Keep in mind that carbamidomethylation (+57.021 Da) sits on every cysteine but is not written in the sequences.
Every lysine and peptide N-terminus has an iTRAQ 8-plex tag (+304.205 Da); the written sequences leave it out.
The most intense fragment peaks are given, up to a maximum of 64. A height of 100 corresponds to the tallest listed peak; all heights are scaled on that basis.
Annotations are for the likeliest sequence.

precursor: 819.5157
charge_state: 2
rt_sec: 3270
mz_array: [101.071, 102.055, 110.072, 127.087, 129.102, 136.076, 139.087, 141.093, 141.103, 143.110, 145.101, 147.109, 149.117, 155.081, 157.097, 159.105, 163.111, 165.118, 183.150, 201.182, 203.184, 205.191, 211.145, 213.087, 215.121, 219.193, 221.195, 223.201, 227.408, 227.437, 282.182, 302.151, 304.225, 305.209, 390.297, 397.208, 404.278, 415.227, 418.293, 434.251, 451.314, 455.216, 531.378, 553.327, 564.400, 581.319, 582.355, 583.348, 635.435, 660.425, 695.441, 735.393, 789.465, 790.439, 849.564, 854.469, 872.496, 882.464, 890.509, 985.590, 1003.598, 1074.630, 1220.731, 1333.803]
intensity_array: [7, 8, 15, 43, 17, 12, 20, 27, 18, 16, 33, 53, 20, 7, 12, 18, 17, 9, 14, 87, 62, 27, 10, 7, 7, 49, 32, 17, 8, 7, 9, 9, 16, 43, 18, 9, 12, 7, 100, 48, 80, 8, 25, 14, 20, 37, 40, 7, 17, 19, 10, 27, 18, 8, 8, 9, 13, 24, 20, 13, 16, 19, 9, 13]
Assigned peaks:
451.314	y1
564.400	y2
635.435	y3
849.564	y5
1220.731	y8
418.293	b1
531.378	b2
660.425	b3
789.465	b4
890.509	b5
1003.598	b6
1074.630	b7
872.496	b5-H2O
985.590	b6-H2O
390.297	a1
102.055	imm(E)
305.209	whole tag
Leading candidate: IIEETLALK
Est. probability: 99%
PTMs: only the fixed ones
Formula: C61[13C]14H132N16[15N]2O21
Calculated mass: 1637.0225 Da
Precursor mass error: -3.4 ppm
Bond coverage: 8 of 8
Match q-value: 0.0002
Precursor neutral mass: 1637.017 Da
Stretches of unproven order: none

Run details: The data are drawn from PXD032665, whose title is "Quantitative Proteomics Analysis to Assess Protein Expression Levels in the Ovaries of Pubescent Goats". The origin of the sample is Capra hircus. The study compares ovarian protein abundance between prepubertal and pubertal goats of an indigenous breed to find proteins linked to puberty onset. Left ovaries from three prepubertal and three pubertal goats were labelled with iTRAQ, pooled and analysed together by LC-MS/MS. Sample details: strain: Anhui white goat; material: ovary; itraq mix: prepubertal and pubertal ovaries. The protease here was trypsin. Data were collected on Q Exactive HF.